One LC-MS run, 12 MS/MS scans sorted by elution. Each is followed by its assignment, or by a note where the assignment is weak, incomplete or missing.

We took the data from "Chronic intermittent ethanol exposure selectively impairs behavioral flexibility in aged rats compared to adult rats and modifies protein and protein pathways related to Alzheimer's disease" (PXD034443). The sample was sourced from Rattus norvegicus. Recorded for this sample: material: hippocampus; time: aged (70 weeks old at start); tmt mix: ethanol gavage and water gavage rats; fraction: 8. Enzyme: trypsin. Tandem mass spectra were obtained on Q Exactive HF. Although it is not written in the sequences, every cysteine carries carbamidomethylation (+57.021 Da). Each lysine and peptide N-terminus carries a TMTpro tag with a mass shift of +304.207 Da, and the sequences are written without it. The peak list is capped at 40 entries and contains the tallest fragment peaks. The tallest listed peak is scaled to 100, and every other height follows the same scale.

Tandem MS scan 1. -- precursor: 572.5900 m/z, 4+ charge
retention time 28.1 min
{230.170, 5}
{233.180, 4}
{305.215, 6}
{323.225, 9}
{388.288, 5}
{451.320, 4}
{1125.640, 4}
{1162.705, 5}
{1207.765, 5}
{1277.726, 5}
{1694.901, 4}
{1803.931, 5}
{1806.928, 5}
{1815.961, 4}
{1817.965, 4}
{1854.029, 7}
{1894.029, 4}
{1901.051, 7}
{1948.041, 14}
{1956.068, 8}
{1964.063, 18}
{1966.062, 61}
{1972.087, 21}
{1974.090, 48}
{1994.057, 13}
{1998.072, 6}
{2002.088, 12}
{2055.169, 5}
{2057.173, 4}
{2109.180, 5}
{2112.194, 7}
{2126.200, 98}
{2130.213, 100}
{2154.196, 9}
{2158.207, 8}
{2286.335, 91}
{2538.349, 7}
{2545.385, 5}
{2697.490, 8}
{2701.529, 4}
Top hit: KGTDDKEQK plus a sodium ion in place of a proton (+21.982 Da), site not determined
Probability correct: 0.40
Competing matches: something unlisted [0.60]
Fragment assignments: cleaved tag (305.215); y4 (1162.705); y5 (1277.726); b5 (1125.640); y1 (451.320)

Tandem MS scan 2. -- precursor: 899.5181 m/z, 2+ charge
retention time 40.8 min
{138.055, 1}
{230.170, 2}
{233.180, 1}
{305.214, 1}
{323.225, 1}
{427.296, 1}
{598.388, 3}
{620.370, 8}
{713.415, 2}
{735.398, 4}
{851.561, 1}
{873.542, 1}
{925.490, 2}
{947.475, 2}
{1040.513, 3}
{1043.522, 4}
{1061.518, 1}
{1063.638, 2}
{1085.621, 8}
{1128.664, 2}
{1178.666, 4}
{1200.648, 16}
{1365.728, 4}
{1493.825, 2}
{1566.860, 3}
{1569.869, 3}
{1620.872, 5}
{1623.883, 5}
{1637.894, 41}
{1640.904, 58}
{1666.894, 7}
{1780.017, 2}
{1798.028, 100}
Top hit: KNPDDFK with a sodium ion in place of a proton (+21.982 Da) (unlocalised)
Probability correct: 0.40
Competing matches: something unlisted [0.60]
Fragment assignments: parent (1798.028); b5 (1200.648); b4 (1085.621); y2 (598.388); y3 (713.415); y5 (947.475); b2 (851.561); cleaved tag (305.214); y6 (1061.518)

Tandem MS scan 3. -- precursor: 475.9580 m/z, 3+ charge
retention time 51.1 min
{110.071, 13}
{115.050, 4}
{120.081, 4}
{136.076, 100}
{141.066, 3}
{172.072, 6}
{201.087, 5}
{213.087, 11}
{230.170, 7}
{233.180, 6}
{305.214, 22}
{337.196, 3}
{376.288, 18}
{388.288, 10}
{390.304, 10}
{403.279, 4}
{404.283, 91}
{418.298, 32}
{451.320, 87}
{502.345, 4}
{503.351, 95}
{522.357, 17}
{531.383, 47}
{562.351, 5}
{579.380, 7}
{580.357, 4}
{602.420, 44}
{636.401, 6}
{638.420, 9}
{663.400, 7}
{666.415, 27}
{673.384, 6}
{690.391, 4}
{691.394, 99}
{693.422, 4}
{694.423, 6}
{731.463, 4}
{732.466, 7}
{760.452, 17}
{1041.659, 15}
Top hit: VVYPT(-18.01)EK
Probability correct: 0.85
Competing matches: VVYPTE(-18.01)K [0.05]
Calculated mass: 1424.8524 Da
Mass error: -0.2 ppm
Fragment assignments for the leading candidate: Imm-Y (136.076); b2 (503.351); b1 (404.283); y1 (451.320); b3 (666.415); cleaved tag (305.214); a1 (376.288); y4 (760.452); T(-18.01)E internal (213.087); a3 (638.420); y3 (663.400); y2-H2O (562.351); y2 (580.357)

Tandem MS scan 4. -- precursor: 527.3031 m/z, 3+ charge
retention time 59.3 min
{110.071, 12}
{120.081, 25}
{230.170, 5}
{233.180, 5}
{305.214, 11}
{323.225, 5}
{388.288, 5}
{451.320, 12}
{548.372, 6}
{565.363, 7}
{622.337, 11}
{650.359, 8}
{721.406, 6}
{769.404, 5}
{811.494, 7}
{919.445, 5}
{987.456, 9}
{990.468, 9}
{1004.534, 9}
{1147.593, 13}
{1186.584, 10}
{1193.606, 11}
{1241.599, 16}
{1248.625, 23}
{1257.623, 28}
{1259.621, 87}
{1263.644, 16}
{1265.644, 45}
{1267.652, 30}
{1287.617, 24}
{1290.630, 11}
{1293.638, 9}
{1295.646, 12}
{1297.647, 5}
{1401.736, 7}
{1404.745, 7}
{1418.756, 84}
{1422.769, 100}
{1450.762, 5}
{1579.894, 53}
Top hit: unidentified

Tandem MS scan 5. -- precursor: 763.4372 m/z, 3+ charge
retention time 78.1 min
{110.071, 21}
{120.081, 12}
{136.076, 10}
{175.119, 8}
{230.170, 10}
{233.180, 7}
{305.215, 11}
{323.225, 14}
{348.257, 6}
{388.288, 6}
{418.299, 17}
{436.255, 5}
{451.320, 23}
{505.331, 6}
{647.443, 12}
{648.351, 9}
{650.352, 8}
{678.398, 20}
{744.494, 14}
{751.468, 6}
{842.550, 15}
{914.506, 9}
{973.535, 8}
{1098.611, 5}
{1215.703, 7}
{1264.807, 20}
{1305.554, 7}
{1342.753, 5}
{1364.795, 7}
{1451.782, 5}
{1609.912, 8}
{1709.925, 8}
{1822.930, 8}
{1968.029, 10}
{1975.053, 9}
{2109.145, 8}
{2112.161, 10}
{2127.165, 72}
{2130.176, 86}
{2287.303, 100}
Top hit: SLSSPTVTLSAPLEGAK with a sodium ion in place of a proton (+21.982 Da); the site is not settled
Probability correct: 0.40
Competing matches: something unlisted [0.60]
Fragment assignments: y1 (451.320); cleaved tag (305.215); y13 (1609.912); b14 (1709.925); b2 (505.331); y8 (1098.611)

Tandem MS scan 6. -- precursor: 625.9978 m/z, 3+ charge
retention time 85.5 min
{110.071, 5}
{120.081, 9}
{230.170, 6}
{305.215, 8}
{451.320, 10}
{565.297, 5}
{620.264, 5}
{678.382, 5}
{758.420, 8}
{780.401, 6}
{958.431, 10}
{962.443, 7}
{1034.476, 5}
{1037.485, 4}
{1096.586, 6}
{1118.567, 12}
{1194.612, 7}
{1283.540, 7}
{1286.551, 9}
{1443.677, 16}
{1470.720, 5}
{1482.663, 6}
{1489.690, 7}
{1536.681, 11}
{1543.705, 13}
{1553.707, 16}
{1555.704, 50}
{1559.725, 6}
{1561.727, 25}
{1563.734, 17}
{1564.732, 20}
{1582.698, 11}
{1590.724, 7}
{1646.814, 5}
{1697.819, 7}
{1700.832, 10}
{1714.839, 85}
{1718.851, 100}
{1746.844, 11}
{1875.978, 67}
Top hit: TFESLVDFCK and a sodium ion in place of a proton (+21.982 Da), position not fixed by the fragments
Probability correct: 0.25
Competing matches: something unlisted [0.75]
Fragment assignments: parent (1875.978); b7 (1118.567); y1 (451.320); Imm-F (120.081); cleaved tag (305.215); y3 (758.420); y7 (1194.612); y9 (1470.720)

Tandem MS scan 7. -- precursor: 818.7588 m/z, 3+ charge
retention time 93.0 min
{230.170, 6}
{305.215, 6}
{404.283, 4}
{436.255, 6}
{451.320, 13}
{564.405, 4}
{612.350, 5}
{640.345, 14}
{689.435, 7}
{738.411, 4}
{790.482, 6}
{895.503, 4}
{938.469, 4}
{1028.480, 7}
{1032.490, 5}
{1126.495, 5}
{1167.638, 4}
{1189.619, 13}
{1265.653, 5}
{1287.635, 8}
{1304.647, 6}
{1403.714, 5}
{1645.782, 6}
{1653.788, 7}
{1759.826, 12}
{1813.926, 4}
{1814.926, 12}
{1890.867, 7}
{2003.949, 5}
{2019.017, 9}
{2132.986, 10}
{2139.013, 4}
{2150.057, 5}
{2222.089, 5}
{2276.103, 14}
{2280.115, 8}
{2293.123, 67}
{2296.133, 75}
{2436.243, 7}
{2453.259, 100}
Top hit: MGFPSNIVDSAAENMIK with a sodium ion in place of a proton (+21.982 Da) (unlocalised)
Probability correct: 0.90
Fragment assignments: b3 (640.345); y1 (451.320); y14 (1814.926); b14 (1759.826); y16 (2019.017); b9 (1287.635); b15 (1890.867); b1 (436.255); cleaved tag (305.215); y9 (1304.647); b13 (1645.782); b16 (2003.949); a3 (612.350); y10 (1403.714); b6 (938.469); y8 (1167.638); y2 (564.405)

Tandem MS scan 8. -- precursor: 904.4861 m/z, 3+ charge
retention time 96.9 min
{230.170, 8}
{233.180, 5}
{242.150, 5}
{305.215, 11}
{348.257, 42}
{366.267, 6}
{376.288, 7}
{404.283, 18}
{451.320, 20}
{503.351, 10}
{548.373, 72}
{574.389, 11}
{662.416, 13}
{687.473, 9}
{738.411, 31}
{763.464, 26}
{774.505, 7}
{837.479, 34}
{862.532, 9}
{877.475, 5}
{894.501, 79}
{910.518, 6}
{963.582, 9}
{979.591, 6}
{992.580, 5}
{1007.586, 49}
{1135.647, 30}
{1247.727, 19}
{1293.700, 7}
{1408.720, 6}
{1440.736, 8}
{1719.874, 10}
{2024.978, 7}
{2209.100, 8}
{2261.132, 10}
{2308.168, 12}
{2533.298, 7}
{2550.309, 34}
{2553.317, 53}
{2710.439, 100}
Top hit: VVALSMSPVDDTFISGSLDK and a sodium ion in place of a proton (+21.982 Da), position not fixed by the fragments
Probability correct: 0.40
Competing matches: something unlisted [0.60]
Fragment assignments: y1 (451.320); b1 (404.283); y19 (2308.168); cleaved tag (305.215); b3 (574.389); b19 (2261.132); y13 (1719.874); b2 (503.351); b4 (687.473); b11 (1440.736); y18 (2209.100); y16 (2024.978); b5 (774.505); a1 (376.288); y6 (910.518); b7 (992.580)

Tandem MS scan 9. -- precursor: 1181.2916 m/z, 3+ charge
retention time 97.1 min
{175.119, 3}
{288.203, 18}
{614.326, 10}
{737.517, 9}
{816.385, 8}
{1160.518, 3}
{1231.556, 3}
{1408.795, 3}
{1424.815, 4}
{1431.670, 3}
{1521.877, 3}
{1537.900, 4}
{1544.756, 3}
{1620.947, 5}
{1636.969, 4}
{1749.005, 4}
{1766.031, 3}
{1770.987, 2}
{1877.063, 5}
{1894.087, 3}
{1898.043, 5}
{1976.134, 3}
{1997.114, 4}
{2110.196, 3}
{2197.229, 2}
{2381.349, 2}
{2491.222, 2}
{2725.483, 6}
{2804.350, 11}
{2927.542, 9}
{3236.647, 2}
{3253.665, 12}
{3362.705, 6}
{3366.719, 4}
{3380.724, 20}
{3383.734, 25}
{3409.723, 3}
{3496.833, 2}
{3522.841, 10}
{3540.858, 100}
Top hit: no reliable match

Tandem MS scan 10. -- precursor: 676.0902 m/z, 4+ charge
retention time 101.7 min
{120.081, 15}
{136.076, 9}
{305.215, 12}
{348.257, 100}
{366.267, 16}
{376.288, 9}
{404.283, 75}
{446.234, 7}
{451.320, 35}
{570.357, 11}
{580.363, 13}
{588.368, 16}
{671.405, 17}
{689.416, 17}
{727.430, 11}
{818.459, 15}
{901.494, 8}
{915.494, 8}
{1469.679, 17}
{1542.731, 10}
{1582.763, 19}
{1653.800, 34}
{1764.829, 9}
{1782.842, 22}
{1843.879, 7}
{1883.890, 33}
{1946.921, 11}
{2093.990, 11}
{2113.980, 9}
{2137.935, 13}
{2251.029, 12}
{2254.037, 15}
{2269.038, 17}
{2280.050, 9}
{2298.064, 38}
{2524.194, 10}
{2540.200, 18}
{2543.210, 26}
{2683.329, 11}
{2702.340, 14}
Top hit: not identified

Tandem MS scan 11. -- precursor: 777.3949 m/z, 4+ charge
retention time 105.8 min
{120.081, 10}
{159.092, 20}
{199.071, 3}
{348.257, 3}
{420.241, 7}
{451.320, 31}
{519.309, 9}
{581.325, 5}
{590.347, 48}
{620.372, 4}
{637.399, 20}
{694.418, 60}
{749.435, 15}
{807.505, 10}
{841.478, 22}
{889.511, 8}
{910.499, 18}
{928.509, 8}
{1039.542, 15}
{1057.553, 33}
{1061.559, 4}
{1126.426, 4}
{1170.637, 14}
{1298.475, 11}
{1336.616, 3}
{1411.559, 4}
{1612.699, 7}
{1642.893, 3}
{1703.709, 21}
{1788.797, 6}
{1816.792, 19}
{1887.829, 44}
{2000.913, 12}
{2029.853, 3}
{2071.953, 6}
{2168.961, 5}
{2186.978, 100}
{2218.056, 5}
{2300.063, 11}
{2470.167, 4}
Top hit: unidentified

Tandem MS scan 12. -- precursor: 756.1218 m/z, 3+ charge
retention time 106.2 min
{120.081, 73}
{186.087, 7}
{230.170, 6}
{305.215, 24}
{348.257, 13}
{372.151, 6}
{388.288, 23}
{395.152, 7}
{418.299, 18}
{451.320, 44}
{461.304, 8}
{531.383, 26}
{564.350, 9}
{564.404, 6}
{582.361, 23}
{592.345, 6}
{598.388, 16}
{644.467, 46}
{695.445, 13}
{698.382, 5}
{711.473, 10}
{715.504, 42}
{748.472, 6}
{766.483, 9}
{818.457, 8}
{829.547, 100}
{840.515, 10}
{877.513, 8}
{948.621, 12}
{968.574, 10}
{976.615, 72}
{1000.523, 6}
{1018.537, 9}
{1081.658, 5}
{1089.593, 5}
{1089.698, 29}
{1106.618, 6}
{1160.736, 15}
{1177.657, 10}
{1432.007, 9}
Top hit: ILLANFLAQTE(-18.01)ALMK
Probability correct: 0.50
Competing matches: ILLANFLAQT(-18.01)EALMK [0.35]
Fragment assignments for the leading candidate: b5 (829.547); Imm-F (120.081); b6 (976.615); b3 (644.467); y1 (451.320); b4 (715.504); b7 (1089.698); b2 (531.383); cleaved tag (305.215); y2 (582.361); b1 (418.299); b8 (1160.736); y3 (695.445); a6 (948.621); y8 (1177.657); y4 (766.483); y2-H2O (564.350); y5 (877.513); AN internal (186.087); y7 (1106.618); y4-H2O (748.472); y7-NH3 (1089.593)